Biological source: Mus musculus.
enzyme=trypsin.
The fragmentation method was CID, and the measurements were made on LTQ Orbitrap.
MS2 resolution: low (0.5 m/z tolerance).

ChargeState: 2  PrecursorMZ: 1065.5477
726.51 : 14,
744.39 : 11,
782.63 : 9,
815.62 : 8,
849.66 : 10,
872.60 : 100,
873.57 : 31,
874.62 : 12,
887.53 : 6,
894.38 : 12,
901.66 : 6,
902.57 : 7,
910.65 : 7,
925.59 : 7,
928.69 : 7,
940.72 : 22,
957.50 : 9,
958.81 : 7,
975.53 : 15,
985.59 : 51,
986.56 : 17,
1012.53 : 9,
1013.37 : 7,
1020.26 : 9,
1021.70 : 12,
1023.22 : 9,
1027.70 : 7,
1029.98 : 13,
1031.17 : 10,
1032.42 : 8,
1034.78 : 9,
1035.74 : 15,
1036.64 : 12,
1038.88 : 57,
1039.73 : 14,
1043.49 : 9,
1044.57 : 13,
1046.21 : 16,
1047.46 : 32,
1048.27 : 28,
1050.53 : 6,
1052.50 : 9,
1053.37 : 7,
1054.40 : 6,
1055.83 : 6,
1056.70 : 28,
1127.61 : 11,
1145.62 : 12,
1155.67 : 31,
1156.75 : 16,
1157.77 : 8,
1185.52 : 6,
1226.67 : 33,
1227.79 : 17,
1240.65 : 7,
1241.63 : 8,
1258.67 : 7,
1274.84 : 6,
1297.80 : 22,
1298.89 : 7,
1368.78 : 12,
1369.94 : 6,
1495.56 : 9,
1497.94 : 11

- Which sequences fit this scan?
  LTESSDEAAAVALPEEELKK
Match confidence: secure

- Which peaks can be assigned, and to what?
  744.39 b7-H2O; 872.60 y7; 873.57 y7 isotope; 957.50 b10-H2O; 975.53 b10; 985.59 y8; 986.56 y8 isotope; 1056.70 y9; 1127.61 b12-H2O; 1145.62 b12; 1155.67 y10; 1156.75 y10 isotope; 1226.67 y11; 1227.79 y11 isotope; 1240.65 b13-H2O; 1258.67 b13; 1297.80 y12; 1298.89 y12 isotope; 1368.78 y13; 1369.94 y13 isotope; 1497.94 y14

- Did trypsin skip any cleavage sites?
  1 (after K19).

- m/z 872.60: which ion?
  The m/z 872.60 peak is y7, meaning the last 7 residues (PEEELKK), charge 1+.